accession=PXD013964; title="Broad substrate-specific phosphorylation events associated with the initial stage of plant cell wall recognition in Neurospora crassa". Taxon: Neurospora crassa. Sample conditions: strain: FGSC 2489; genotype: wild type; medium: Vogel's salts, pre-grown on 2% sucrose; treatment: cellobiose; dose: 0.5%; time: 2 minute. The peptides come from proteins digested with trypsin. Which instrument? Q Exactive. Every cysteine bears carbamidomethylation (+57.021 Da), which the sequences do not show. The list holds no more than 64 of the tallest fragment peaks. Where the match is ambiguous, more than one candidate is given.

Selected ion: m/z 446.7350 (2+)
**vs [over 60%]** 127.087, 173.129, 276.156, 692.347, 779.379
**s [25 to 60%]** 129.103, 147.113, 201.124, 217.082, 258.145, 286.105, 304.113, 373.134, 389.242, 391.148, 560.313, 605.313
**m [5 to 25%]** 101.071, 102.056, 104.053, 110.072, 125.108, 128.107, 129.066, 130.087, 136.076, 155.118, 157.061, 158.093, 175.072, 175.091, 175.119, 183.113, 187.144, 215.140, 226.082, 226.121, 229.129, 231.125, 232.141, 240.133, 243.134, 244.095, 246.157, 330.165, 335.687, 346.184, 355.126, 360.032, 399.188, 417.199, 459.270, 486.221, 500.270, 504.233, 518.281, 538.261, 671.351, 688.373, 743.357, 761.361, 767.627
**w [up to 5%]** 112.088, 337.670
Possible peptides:
1) LSSSEIEK | 0.99
Chemical formula: C37H65N9O16; Intensity explained: 65%; Backbone bonds with an ion: 7 of 7; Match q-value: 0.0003; Species: Neurospora crassa; Measured neutral mass: 891.455 Da
Assignments:
m/z 102.056: immonium E
m/z 129.103: y1-H2O
m/z 130.087: y1-NH3
m/z 147.113: y1
m/z 157.061: SS-H2O internal
m/z 173.129: a2
m/z 175.072: SS internal
m/z 183.113: b2-H2O
m/z 201.124: b2
m/z 215.140: EI-CO internal
m/z 217.082: SE internal
m/z 243.134: EI internal
m/z 258.145: y2-H2O
m/z 276.156: y2
m/z 286.105: SSE-H2O internal
m/z 304.113: SSE internal
m/z 330.165: SEI internal
m/z 337.670: y6-H2O²⁺
m/z 389.242: y3
m/z 391.148: SSSE internal
m/z 417.199: SSEI internal
m/z 486.221: b5-H2O
m/z 500.270: y4-H2O
m/z 504.233: b5
m/z 518.281: y4
m/z 605.313: y5
m/z 692.347: y6
m/z 761.361: y7-H2O
m/z 779.379: y7